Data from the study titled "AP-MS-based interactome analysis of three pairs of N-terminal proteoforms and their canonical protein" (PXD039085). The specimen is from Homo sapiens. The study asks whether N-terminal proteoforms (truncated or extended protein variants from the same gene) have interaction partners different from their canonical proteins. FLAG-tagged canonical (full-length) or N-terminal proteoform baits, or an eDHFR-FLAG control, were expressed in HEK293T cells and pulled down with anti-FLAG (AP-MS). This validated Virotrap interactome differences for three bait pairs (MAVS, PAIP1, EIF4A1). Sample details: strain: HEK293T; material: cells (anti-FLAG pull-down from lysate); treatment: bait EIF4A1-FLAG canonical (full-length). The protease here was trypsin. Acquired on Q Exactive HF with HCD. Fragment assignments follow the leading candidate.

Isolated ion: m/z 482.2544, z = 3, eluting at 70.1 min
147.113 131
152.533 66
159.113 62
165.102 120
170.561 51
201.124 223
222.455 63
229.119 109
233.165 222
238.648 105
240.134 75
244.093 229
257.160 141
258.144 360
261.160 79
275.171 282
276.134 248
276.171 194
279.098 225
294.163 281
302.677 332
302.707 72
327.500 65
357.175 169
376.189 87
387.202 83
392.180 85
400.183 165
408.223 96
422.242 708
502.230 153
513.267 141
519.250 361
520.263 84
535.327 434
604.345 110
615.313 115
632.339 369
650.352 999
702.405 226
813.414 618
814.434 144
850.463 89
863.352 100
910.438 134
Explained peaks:
147.113,y1 +K
275.171,y2 +Q
422.242,y3 +F
535.327,y4 +I
650.352,y5 +D
813.414,y6 +Y
276.171,b2 +FK
519.250,b4 +DQ
632.339,b5 +I
910.438,b7 +YD
257.160,y2-18
258.144,y2-17
502.230,b4-17
615.313,b5-17
604.345,a5
201.124,internal-DI-28
229.119,internal-DI
233.165,internal-IF-28
244.093,internal-DQ
261.160,internal-IF
276.134,internal-FQ
279.098,internal-YD
357.175,internal-DQI
376.189,internal-DIF
392.180,internal-IYD
Leading candidate: FKDQIYDIFQK [confident, 99%]
Modified residues: none; Elemental formula: C69H101N15O19; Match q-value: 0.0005; Species: Homo sapiens; Termini: one end was not made by the enzyme